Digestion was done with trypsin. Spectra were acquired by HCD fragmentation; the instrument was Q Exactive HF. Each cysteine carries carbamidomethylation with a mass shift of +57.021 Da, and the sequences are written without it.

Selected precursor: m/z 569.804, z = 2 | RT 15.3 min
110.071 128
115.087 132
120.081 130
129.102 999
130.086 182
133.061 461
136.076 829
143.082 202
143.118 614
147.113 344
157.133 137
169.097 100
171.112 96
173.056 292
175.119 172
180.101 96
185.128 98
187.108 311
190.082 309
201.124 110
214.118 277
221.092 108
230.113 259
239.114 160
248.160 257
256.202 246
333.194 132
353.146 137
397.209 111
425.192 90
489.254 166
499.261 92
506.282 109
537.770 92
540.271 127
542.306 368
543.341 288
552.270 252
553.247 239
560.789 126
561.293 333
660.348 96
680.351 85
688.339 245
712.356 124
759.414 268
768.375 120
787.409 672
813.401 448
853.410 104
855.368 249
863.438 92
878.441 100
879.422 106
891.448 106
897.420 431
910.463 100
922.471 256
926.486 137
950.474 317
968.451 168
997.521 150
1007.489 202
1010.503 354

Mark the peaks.
129.102 -> y1-H2O, 130.086 -> y1-NH3, 136.076 -> Imm-Y, 147.113 -> y1, 248.160 -> y2, 540.271 -> y4, 561.293 -> precursor-NH3^2, 768.375 -> y6, 891.448 -> b7, 897.420 -> y7, 1010.503 -> y8

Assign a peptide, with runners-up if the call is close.
KLELDYETK
Match probability: 99%

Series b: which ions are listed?
b7.

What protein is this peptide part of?
Wbp11/ELF5/Saf1 N-terminal domain-containing protein (F2P81_014676, A0A6A4SB12), residues 109 to 117; the same sequence is also encoded elsewhere (other genes: 2).

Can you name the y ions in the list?
y1, y2, y4, y6, y7 and y8.

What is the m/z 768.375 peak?
m/z 768.375: y6, the last 6 residues (LDYETK), charge 1+.